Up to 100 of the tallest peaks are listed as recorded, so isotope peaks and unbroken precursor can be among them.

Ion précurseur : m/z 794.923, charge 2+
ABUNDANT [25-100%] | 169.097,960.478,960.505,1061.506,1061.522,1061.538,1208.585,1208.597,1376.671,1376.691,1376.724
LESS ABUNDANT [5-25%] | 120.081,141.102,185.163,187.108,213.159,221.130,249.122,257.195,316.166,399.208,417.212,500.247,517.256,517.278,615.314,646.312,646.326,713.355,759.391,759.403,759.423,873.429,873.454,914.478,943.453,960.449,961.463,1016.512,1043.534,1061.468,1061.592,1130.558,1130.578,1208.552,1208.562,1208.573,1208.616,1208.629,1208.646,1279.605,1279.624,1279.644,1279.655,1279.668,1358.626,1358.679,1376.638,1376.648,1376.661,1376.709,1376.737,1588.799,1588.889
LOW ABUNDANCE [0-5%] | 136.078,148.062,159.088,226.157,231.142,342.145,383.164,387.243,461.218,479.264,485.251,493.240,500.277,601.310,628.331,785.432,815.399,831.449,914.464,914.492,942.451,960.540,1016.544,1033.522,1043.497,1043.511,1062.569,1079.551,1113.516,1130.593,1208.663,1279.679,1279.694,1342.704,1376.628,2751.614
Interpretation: VLPAFTSNLERGGVE, very strong
Calculated mass: 1587.8257 Da
Share of listed intensity explained: 33%
Bond coverage: 11 of 14
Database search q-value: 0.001
Protein match: Protein mono-ADP-ribosyltransferase PARP4 (PARP4, Q9UKK3)
Protein positions: 1268-1282
Taxon: Homo sapiens
Measured neutral mass: 1587.831 Da
Peak annotations:
m/z 1376.671: y13
m/z 960.478: y9
m/z 1061.522: y10
m/z 1208.585: y11
m/z 873.454: y8
m/z 1279.624: y12
m/z 316.166: int PAF
m/z 517.278: y5
m/z 120.081: imm(F)
m/z 185.163: a2
m/z 646.312: y6
m/z 213.159: b2
m/z 759.403: y7
m/z 417.212: int PAFT
m/z 1358.679: y13-H2O
m/z 500.247: y5-NH3
m/z 943.453: y9-NH3
m/z 942.451: y9-H2O
m/z 1043.511: y10-H2O
m/z 1342.704: b13
m/z 148.062: y1

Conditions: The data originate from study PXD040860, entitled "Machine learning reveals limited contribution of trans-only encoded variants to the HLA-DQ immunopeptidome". Species sampled: Homo sapiens. Conditions of this sample: run type: fraction series; strain: IHW09100; material: HLA-homozygous B lymphoblastoid cells; medium: RPMI with 15% fetal bovine serum and sodium pyruvate; extract: HLA-DQ-bound peptides (SPVL3 antibody affinity eluate); fraction: RP-HPLC fraction 22. Protease digestion: not performed. The spectra were recorded on TripleTOF 5600.